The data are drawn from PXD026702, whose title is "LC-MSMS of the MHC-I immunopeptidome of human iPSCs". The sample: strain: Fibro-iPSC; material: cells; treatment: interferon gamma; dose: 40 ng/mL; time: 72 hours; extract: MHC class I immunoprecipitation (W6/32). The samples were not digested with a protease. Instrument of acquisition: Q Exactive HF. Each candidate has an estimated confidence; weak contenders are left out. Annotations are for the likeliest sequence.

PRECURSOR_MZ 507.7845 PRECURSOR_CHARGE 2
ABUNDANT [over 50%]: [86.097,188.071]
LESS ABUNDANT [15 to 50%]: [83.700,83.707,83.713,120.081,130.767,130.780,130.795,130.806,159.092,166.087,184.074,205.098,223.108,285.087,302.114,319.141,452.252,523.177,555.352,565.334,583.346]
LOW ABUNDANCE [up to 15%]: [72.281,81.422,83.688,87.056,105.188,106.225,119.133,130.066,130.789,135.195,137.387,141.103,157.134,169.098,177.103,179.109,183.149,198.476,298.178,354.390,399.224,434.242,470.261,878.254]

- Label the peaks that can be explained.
  205.098 y1 +W
319.141 y2 +N
169.098 b2 +AP
470.261 b5 +LST
583.346 b6 +I
302.114 y2-NH3
452.252 b5-H2O
565.334 b6-H2O
141.103 a2
555.352 a6
298.178 int(PLS)
399.224 int(PLST)
86.097 imm L/I
87.056 imm N
159.092 imm W

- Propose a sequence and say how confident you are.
  1. APLSTIINW [99%]

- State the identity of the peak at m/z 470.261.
  The ion at m/z 470.261 is b5, corresponding to the first 5 residues (APLST), charge 1+.

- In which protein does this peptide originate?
  Chromodomain-helicase-DNA-binding protein 5 (CHD5, Q8TDI0), residues 756 to 764; the same sequence is also encoded elsewhere (other genes: 2).